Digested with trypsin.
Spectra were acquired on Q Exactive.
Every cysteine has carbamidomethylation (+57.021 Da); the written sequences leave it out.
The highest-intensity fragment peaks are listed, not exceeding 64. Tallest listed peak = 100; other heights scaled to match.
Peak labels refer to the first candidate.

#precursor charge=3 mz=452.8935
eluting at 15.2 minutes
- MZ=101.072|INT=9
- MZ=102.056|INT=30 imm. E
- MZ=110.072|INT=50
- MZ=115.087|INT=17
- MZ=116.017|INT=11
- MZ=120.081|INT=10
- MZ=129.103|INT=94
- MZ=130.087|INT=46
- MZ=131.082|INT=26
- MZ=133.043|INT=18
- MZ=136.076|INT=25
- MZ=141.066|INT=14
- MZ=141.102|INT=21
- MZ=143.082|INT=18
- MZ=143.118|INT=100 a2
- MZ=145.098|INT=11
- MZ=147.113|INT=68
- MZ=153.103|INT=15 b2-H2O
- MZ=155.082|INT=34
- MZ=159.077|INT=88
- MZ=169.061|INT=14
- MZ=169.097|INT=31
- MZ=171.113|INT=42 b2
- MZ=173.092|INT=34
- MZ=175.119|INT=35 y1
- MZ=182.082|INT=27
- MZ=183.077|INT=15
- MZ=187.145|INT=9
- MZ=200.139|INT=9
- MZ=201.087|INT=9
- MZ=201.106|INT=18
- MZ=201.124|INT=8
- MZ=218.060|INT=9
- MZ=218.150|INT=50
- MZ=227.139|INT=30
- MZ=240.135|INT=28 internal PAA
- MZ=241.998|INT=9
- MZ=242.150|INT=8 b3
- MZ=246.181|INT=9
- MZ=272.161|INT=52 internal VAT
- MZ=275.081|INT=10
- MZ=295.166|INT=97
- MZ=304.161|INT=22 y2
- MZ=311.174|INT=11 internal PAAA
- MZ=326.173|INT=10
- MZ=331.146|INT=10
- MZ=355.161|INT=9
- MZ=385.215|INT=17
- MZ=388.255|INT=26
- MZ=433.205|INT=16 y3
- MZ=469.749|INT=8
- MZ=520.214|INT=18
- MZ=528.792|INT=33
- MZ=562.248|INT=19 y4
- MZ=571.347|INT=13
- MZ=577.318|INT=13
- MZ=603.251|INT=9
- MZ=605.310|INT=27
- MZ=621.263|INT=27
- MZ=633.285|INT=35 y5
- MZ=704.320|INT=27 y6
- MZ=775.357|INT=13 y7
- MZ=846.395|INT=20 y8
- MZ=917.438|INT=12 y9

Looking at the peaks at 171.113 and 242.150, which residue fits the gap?
gap=71.037; residue=alanine (A); residue mass=71.037

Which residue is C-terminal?
Residue: arginine (R).

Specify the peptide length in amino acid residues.
Residues: 14.

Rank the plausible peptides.
AVATPAAAAAEEER (0.90)

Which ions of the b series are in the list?
b2 and b3.